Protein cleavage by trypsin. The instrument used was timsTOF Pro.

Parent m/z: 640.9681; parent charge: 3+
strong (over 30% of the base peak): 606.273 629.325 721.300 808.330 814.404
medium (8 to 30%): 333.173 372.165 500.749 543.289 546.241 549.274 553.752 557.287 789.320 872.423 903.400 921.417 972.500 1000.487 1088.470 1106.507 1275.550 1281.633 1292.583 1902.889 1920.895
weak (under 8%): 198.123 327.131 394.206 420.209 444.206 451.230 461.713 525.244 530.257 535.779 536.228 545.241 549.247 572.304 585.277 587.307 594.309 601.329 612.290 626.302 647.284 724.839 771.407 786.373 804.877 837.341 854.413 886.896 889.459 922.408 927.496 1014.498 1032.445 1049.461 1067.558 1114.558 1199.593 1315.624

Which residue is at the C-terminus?
Lysine, written K.

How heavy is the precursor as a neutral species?
Multiplying (m/z − 1.00728) by 3 gives a neutral mass of 1919.882 Da.

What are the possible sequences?
GKEASGVWGQLSDGESEGK [99%]

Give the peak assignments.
{"y(8)": 808.330, "b(7)": 629.325, "y(6)": 606.273, "y(7)": 721.300, "y(9)": 921.417, "b(10)": 1000.487, "y(12)": 1292.583, "b(10)++": 500.749, "y(12)-NH3": 1275.550, "y(11)": 1106.507, "b(9)": 872.423, "internal-WGQ": 372.165, "precursor": 1920.895, "b(11)++": 557.287, "y(11)++": 553.752, "y(3)": 333.173, "y(11)-H2O": 1088.470, "y(9)-H2O": 903.400, "b(9)-H2O": 854.413, "y(4)": 420.209, "b(13)": 1315.624, "y(5)": 549.247, "a(7)": 601.329, "internal-QLSD": 444.206, "y(10)": 1049.461, "b(6)": 530.257, "y(11)-NH3++": 545.241, "y(10)-NH3": 1032.445, "y(10)++": 525.244, "b(7)-NH3": 612.290, "y(14)++": 724.839}

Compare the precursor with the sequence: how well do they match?
The mass error is -1.9 ppm, as the calculated m/z is 640.9693.